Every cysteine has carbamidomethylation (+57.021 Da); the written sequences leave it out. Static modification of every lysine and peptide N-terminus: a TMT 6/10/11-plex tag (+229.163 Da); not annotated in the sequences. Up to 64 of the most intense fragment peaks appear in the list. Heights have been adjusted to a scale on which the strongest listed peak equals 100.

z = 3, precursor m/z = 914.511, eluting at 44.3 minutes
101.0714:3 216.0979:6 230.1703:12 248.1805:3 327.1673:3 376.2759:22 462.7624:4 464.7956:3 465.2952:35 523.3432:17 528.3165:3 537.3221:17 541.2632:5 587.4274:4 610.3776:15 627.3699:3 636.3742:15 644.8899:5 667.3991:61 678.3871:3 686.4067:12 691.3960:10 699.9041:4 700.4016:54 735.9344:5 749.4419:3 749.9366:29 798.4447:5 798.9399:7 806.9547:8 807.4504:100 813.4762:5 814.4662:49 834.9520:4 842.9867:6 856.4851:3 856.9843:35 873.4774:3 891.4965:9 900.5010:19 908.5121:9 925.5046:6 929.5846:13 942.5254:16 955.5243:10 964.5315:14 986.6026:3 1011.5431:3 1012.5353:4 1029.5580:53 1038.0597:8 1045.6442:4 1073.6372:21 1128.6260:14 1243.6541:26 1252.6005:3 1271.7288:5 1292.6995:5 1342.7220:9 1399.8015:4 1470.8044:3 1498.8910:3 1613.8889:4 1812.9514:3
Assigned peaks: 376.2759 -> y1 +K; 523.3432 -> y2 +F; 610.3776 -> y3 +S; 667.3991 -> y4 +G; 814.4662 -> y5 +F; 942.5254 -> y6 +Q; 1029.5580 -> y7 +S; 1128.6260 -> y8 +V; 1243.6541 -> y9 +D; 1342.7220 -> y10 +V; 834.9520 -> y13^2 +PTQ; 1812.9514 -> y15 +GS; 587.4274 -> b1 +K; 929.5846 -> b5; 465.2952 -> b5^2; 986.6026 -> b6 +G; 1073.6372 -> b7 +S; 537.3221 -> b7^2; 1271.7288 -> b9 +PT; 636.3742 -> b9^2; 1399.8015 -> b10 +Q; 700.4016 -> b10^2; 749.9366 -> b11^2 +V; 1613.8889 -> b12 +D; 807.4504 -> b12^2; 856.9843 -> b13^2 +V; 900.5010 -> b14^2 +S; 964.5315 -> b15^2 +Q; 1038.0597 -> b16^2 +F; 925.5046 -> y6-NH3; 462.7624 -> y6-H2O^2; 1011.5431 -> y7-H2O; 1012.5353 -> y7-NH3; 528.3165 -> b7-H2O^2; 627.3699 -> b9-H2O^2; 691.3960 -> b10-H2O^2; 798.4447 -> b12-H2O^2; 798.9399 -> b12-NH3^2; 891.4965 -> b14-H2O^2; 955.5243 -> b15-H2O^2; 1045.6442 -> a7; 908.5121 -> precursor-H2O^3; 216.0979 -> int SQ; 327.1673 -> int PTQ; 541.2632 -> int PTQVD; 101.0714 -> Imm-Q; 230.1703 -> cleaved tag
Potential peptides:
#1 KLGGDGSPTQVDVSQFGSFK (confident, 99%)
PTMs: only the fixed ones; Formula: C114[13C]12H200N27[15N]3O37; Theoretical neutral mass: 2740.5004 Da; Cleavages seen: 15 of 19; Measured neutral mass: 2740.511 Da; Residues whose order the peaks leave open: L2-D5, P8-T9

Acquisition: This one is from Rattus norvegicus. Sample conditions: material: adenohypophysis; multiplexed conditions: negative control and GnRH (gonadorelin) treated. Protease used: trypsin. The fragmentation method was HCD, and the measurements were made on Q Exactive HF.